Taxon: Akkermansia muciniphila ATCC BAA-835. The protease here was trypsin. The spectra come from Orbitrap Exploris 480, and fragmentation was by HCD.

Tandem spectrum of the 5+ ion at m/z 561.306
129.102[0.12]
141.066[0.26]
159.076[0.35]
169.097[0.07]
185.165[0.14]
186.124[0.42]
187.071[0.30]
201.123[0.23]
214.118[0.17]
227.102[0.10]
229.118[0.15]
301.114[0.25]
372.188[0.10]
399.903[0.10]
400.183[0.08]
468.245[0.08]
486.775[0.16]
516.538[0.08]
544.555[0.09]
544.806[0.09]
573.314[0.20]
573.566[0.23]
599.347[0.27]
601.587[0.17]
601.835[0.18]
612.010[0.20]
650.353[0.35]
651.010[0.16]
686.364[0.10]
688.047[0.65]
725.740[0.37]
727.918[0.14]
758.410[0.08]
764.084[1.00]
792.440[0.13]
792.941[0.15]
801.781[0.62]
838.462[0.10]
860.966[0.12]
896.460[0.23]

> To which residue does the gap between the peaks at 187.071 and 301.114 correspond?
The spacing of 114.043 matches asparagine (N), whose residue mass is 114.043.

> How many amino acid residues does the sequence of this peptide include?
The peptide has 24 residues.

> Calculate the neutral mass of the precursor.
M = (m/z − 1.00728) × 5 = 2801.494 Da.

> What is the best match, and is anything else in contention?
1. GENVIDILDLHEKEPKPVRGMKER	very high, 99%

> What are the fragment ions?
486.775 y8(2+)
599.347 y10(2+)
399.903 y10(3+)
727.918 y12(2+)
792.440 y13(2+)
860.966 y14(2+)
612.010 y15(3+)
650.353 y16(3+)
688.047 y17(3+)
725.740 y18(3+)
764.084 y19(3+)
801.781 y20(3+)
187.071 b2
301.114 b3
400.183 b4
758.410 y6-18
159.076 a2
372.188 a4
186.124 int NV-28
201.123 int ID-28
214.118 int NV
227.102 int EP
229.118 int ID
792.941 y13(2+) 13C

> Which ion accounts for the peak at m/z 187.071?
The peak at m/z 187.071 belongs to b2, i.e. the first 2 residues (GE), charge 1+.